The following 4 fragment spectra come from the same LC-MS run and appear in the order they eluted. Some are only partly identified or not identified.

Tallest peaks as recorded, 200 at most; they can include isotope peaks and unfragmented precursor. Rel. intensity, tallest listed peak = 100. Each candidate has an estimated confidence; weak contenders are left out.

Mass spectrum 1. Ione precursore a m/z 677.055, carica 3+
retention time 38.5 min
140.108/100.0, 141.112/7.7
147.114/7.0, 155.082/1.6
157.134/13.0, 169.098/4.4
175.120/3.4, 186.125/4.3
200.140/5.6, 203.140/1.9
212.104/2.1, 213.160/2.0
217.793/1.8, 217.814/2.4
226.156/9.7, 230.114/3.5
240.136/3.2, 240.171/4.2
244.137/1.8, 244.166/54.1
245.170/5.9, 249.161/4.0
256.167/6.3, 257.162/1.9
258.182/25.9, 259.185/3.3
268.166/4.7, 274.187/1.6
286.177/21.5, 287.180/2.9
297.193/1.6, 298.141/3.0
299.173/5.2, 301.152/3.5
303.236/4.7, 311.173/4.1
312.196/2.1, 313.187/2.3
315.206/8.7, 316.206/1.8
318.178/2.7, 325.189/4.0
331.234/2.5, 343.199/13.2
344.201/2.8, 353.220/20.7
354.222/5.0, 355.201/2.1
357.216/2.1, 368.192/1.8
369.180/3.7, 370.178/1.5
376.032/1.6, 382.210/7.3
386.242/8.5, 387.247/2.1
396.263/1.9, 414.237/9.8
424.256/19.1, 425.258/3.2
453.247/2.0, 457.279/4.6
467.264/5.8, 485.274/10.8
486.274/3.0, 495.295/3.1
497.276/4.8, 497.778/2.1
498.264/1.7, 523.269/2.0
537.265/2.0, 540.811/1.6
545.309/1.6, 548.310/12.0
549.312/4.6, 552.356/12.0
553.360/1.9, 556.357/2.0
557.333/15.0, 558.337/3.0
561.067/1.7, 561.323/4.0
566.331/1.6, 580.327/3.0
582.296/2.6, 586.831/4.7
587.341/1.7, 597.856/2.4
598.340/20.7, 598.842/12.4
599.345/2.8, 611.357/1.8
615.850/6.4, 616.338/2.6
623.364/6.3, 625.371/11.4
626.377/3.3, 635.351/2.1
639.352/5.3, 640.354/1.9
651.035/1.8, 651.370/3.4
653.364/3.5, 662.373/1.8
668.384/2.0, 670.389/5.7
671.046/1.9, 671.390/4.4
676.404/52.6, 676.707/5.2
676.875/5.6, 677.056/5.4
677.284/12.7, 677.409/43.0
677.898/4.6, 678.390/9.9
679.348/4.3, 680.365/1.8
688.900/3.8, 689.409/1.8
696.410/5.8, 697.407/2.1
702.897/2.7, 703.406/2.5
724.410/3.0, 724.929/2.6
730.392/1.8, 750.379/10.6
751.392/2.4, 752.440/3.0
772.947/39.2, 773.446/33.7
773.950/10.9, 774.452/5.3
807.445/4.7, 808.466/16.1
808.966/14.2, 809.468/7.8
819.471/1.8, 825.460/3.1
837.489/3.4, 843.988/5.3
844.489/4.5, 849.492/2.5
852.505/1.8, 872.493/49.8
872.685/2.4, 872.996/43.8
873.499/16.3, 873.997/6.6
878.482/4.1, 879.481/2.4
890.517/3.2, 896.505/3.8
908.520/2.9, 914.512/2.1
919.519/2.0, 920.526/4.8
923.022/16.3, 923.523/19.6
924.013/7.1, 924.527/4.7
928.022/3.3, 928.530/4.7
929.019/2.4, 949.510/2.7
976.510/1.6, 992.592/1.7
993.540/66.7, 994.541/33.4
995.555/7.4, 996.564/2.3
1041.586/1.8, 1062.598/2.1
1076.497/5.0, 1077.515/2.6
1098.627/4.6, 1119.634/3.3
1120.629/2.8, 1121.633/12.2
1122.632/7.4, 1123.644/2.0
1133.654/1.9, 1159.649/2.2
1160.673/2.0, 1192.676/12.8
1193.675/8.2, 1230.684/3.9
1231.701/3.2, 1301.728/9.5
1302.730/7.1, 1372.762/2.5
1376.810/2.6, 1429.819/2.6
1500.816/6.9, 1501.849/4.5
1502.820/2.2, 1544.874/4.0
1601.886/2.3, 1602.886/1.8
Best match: K(prop)TGAAPAK(prop)AKPAEAPAAAAPK
Est. probability: 0.90
Mods: propionylation on K1 and propionylation on K8 | Intensity explained: 59% | Cleavages seen: 19 of 20 | Source protein: Dihydrolipoyllysine-residue succinyltransferase component of 2-oxoglutarate dehydrogenase complex, mitochondrial (DLST, P36957) | Position in protein: 145-165
Peak assignments:
m/z 147.114: y1
m/z 157.134: a1
m/z 169.098: internal AP
m/z 200.140: internal AK
m/z 212.104: internal TGA-H2O
m/z 226.156: y2-H2O
m/z 230.114: internal TGA
m/z 240.136: internal AAP
m/z 244.166: y2
m/z 245.170: y2 isotope
m/z 256.167: internal AK(prop)
m/z 258.182: a2
m/z 259.185: a2 isotope
m/z 268.166: b2-H2O
m/z 286.177: b2
m/z 287.180: b2 isotope
m/z 297.193: y3-H2O
m/z 298.141: internal PAE
m/z 301.152: internal TGAA
m/z 311.173: internal AAPA
m/z 313.187: y7(2+)
m/z 315.206: y3
m/z 316.206: y3 isotope
m/z 318.178: b7-H2O(2+)
m/z 325.189: b3-H2O
m/z 343.199: b3
m/z 344.201: b3 isotope
m/z 353.220: internal PAK(prop)
m/z 354.222: internal PAK(prop) isotope
m/z 369.180: internal PAEA
m/z 382.210: internal PAAAA
m/z 386.242: y4
m/z 387.247: y4 isotope
m/z 414.237: b4
m/z 424.256: internal APAK(prop)
m/z 425.258: internal APAK(prop) isotope
m/z 457.279: y5
m/z 467.264: b5-H2O
m/z 485.274: b5
m/z 486.274: b5 isotope
m/z 497.276: y11(2+)
m/z 497.778: y11(2+) isotope
m/z 552.356: internal PAK(prop)AK
m/z 553.360: internal PAK(prop)AK isotope
m/z 561.323: y12(2+)
m/z 625.371: y7
m/z 626.377: y7 isotope
m/z 635.351: b7-H2O
m/z 653.364: b7
m/z 671.046: precursor-H2O(3+)
m/z 677.056: precursor(3+)
m/z 688.900: y14(2+)
m/z 696.410: y8
m/z 697.407: y8 isotope
m/z 702.897: b14(2+)
m/z 724.410: y15(2+)
m/z 772.947: y16(2+)
m/z 773.446: y16(2+) isotope
m/z 773.950: y16(2+) 2nd isotope
m/z 774.452: y16(2+) 3rd isotope
m/z 807.445: y9-H2O
m/z 808.466: y17(2+)
m/z 808.966: y17(2+) isotope
m/z 809.468: y17(2+) 2nd isotope
m/z 819.471: b8-H2O
m/z 825.460: y9
m/z 837.489: b8
m/z 843.988: y18(2+)
m/z 844.489: y18(2+) isotope
m/z 872.493: y19(2+)
m/z 872.996: y19(2+) isotope
m/z 873.499: y19(2+) 2nd isotope
m/z 873.997: y19(2+) 3rd isotope
m/z 878.482: y10-H2O
m/z 879.481: y10-H2O isotope
m/z 890.517: b9-H2O
m/z 908.520: b9
m/z 914.512: y20-NH3(2+)
m/z 923.022: y20(2+)
m/z 923.523: y20(2+) isotope
m/z 976.510: y11-NH3
m/z 993.540: y11
m/z 994.541: y11 isotope
m/z 1121.633: y12
m/z 1122.632: y12 isotope
m/z 1123.644: y12 2nd isotope
m/z 1192.676: y13
m/z 1193.675: y13 isotope
m/z 1376.810: y14
m/z 1429.819: y15-H2O
m/z 1501.849: b15
m/z 1544.874: y16

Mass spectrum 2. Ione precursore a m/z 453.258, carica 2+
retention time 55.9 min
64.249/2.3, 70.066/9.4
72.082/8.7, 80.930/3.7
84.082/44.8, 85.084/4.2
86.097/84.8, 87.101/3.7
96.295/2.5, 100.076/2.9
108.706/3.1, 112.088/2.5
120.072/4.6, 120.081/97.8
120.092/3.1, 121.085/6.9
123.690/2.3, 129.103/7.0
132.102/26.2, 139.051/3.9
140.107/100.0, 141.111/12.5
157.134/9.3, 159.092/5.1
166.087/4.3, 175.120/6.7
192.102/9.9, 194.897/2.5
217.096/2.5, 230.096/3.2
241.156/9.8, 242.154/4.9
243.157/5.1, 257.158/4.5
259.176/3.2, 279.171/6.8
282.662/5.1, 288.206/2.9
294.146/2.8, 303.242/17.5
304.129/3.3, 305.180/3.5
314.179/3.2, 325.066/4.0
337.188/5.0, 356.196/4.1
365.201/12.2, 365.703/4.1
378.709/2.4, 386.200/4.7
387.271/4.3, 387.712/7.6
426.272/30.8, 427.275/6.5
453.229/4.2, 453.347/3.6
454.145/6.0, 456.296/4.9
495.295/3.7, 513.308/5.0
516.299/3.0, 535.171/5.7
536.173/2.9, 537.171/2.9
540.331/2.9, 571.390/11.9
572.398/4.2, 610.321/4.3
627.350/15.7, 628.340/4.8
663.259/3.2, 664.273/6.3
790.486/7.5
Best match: K(prop)GK(prop)SNFL
Est. probability: 0.50
Lower-ranked matches: (prop)-KGK(prop)SNFL (0.20); anything else (0.30)
The doubt is over which residue is modified.
Peak assignments under the best match:
m/z 86.097: L/I immonium
m/z 87.101: L/I immonium isotope
m/z 120.081: F immonium
m/z 121.085: F immonium isotope
m/z 132.102: y1
m/z 157.134: a1
m/z 242.154: b2
m/z 257.158: b4(2+)
m/z 279.171: y2
m/z 314.179: b5(2+)
m/z 378.709: b6-H2O(2+)
m/z 387.712: b6(2+)
m/z 426.272: b3
m/z 427.275: b3 isotope
m/z 495.295: b4-H2O
m/z 513.308: b4
m/z 610.321: b5-NH3
m/z 627.350: b5

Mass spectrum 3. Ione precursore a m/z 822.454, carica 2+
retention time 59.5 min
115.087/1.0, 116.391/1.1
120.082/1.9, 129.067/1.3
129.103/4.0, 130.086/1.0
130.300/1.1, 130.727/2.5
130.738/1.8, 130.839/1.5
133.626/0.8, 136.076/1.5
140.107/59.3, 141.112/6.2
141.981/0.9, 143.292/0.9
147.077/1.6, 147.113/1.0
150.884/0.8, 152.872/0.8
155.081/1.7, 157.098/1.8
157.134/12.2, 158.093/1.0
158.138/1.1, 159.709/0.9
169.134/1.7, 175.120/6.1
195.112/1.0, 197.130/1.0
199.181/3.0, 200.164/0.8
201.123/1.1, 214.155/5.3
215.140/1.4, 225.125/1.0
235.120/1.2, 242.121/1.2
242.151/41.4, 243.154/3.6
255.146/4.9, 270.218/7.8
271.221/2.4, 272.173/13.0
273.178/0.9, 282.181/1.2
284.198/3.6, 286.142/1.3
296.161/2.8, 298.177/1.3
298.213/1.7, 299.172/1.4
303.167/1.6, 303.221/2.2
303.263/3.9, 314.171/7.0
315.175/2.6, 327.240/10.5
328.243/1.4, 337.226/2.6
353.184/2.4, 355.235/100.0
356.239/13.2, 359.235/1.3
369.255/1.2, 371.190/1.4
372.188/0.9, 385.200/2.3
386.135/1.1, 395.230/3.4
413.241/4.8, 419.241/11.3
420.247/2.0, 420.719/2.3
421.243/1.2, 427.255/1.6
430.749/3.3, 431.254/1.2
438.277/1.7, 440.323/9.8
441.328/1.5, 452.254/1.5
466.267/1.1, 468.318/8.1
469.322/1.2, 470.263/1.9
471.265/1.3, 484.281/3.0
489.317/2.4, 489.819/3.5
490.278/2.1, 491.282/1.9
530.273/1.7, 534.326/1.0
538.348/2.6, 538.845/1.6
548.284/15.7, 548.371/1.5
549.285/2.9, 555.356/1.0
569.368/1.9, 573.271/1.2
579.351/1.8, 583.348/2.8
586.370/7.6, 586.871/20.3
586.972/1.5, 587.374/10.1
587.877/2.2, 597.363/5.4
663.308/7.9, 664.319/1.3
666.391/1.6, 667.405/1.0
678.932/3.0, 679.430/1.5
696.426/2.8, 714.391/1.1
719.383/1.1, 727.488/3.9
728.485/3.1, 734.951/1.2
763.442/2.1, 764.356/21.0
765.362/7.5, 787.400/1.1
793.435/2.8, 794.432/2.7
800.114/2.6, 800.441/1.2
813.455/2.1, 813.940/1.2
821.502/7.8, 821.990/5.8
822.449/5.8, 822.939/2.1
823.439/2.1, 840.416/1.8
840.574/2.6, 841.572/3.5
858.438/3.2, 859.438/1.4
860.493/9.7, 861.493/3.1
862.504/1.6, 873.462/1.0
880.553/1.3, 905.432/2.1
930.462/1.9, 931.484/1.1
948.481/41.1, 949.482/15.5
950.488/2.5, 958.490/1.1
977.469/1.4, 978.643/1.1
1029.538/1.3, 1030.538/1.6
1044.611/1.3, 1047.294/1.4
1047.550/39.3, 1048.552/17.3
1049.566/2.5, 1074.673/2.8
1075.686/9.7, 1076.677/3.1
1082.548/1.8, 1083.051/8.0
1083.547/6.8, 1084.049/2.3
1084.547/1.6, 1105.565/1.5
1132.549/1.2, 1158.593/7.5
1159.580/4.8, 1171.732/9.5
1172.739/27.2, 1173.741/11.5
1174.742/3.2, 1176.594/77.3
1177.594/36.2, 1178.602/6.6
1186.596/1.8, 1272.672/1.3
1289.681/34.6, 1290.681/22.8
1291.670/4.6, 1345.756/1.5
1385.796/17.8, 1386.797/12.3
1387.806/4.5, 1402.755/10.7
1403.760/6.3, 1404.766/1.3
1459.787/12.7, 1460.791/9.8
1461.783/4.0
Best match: K(prop)GLIEVK(prop)TDEFPR
Est. probability: 0.90
Mods: propionylation on K1 and propionylation on K7 | Intensity explained: 59% | Cleavages seen: 12 of 12 | Source protein: Acetyl-CoA acetyltransferase, cytosolic (ACAT2, Q9BWD1) | Position in protein: 211-223
Peak assignments:
m/z 120.082: F immonium
m/z 157.134: a1
m/z 158.093: y1-NH3
m/z 158.138: a1 isotope
m/z 175.120: y1
m/z 214.155: a2
m/z 225.125: b2-NH3
m/z 242.151: b2
m/z 243.154: b2 isotope
m/z 255.146: y2-NH3
m/z 272.173: y2
m/z 273.178: y2 isotope
m/z 284.198: internal VK(prop)
m/z 327.240: a3
m/z 328.243: a3 isotope
m/z 337.226: b3-H2O
m/z 355.235: b3
m/z 356.239: b3 isotope
m/z 395.230: internal EVK(prop)-H2O
m/z 413.241: internal EVK(prop)
m/z 419.241: y3
m/z 420.247: y3 isotope
m/z 440.323: a4
m/z 441.328: a4 isotope
m/z 468.318: b4
m/z 469.322: b4 isotope
m/z 530.273: y4-H2O
m/z 548.284: y4
m/z 549.285: y4 isotope
m/z 569.368: a5
m/z 579.351: b5-H2O
m/z 597.363: b5
m/z 663.308: y5
m/z 696.426: b6
m/z 764.356: y6
m/z 765.362: y6 isotope
m/z 813.455: precursor-H2O(2+)
m/z 813.940: precursor-NH3(2+)
m/z 880.553: b7
m/z 930.462: y7-H2O
m/z 948.481: y7
m/z 949.482: y7 isotope
m/z 950.488: y7 2nd isotope
m/z 1029.538: y8-H2O
m/z 1030.538: y8-H2O isotope
m/z 1047.550: y8
m/z 1048.552: y8 isotope
m/z 1176.594: y9
m/z 1177.594: y9 isotope
m/z 1178.602: y9 2nd isotope
m/z 1289.681: y10
m/z 1290.681: y10 isotope
m/z 1402.755: y11
m/z 1403.760: y11 isotope
m/z 1404.766: y11 2nd isotope
m/z 1459.787: y12
m/z 1460.791: y12 isotope
m/z 1461.783: y12 2nd isotope

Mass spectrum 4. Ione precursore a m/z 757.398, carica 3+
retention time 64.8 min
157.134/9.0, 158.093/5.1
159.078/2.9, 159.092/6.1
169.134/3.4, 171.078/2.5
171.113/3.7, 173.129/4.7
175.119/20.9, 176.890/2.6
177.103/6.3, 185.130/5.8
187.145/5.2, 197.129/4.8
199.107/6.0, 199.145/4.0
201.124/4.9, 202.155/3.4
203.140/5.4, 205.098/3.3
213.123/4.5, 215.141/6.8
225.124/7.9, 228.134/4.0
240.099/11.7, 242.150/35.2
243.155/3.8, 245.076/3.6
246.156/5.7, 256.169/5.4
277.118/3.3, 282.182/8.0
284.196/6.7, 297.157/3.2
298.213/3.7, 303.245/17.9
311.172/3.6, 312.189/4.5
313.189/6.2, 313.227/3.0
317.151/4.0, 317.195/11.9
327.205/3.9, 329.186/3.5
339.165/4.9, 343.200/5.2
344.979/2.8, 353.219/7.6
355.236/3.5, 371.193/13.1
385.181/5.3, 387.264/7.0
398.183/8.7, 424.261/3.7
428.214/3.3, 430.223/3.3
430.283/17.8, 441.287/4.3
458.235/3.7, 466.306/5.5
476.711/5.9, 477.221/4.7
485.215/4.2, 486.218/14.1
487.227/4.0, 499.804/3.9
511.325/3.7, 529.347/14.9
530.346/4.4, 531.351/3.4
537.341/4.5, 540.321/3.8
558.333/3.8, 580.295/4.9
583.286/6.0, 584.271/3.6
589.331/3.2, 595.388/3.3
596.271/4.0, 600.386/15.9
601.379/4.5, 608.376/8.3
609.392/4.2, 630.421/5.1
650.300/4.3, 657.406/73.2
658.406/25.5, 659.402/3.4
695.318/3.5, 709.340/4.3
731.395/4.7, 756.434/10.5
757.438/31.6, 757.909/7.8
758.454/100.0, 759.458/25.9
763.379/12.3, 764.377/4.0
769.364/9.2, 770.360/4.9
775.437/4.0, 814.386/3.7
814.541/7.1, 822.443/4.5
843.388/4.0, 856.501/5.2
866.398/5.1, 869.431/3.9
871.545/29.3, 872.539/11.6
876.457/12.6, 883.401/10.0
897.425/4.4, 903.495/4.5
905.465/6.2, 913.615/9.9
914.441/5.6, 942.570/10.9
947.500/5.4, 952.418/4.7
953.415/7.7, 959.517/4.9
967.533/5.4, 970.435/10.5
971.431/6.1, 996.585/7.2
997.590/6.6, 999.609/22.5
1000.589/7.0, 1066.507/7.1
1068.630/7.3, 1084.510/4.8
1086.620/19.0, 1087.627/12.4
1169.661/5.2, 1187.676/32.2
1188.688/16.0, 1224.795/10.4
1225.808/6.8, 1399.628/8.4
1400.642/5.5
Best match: GK(prop)EDPWNSITSGALTGAVLAAR
Est. probability: 0.90
Mods: propionylation on K2 | Intensity explained: 50% | Cleavages seen: 18 of 21 | Source protein: Mitochondrial import inner membrane translocase subunit Tim17-B (TIMM17B, O60830) | Position in protein: 85-106
Peak assignments:
m/z 157.134: internal AL-CO
m/z 158.093: y1-NH3
m/z 159.078: internal TG
m/z 159.092: W immonium
m/z 171.113: internal AV
m/z 173.129: internal SI-CO
m/z 175.119: y1
m/z 185.130: internal AL
m/z 187.145: internal IT-CO
m/z 197.129: internal IT-H2O
m/z 201.124: internal SI
m/z 215.141: internal IT
m/z 225.124: b2-NH3
m/z 228.134: internal GAV
m/z 242.150: b2
m/z 243.155: b2 isotope
m/z 245.076: internal ED
m/z 246.156: y2
m/z 284.196: internal AVL
m/z 317.195: y3
m/z 329.186: internal SGAL
m/z 343.200: a3
m/z 355.236: internal AVLA
m/z 371.193: b3
m/z 385.181: b6(2+)
m/z 398.183: internal PWN
m/z 430.283: y4
m/z 476.711: b8-H2O(2+)
m/z 485.215: internal PWNS
m/z 486.218: b4
m/z 529.347: y5
m/z 530.346: y5 isotope
m/z 584.271: b10-NH3(2+)
m/z 600.386: y6
m/z 657.406: y7
m/z 658.406: y7 isotope
m/z 769.364: b6
m/z 871.545: y9
m/z 883.401: b7
m/z 942.570: y10
m/z 952.418: b8-H2O
m/z 953.415: b8-NH3
m/z 970.435: b8
m/z 971.431: b8 isotope
m/z 999.609: y11
m/z 1066.507: b9-NH3
m/z 1068.630: y12-H2O
m/z 1086.620: y12
m/z 1087.627: y12 isotope
m/z 1169.661: y13-H2O
m/z 1187.676: y13
m/z 1188.688: y13 isotope
m/z 1399.628: b13
m/z 1400.642: b13 isotope

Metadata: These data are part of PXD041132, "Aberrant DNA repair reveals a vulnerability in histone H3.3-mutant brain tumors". Taxon: Homo sapiens. The study asks how pediatric glioma histone H3.3 mutations (K27M, G34R, G34V) affect histone modifications alongside aberrant DNA repair. U2OS cells expressing SNAP-tagged wild-type or mutant H3.3 were extracted, and histone bands were profiled for post-translational modifications by label-free LC-MS/MS, with solvent blanks included. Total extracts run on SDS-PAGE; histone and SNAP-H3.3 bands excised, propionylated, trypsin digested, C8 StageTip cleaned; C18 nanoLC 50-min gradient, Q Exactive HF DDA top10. The sample: strain: U2OS; material: cells (histone gel bands from total extract). Protein cleavage by trypsin. Mass spectrometer Q Exactive HF, fragmentation HCD.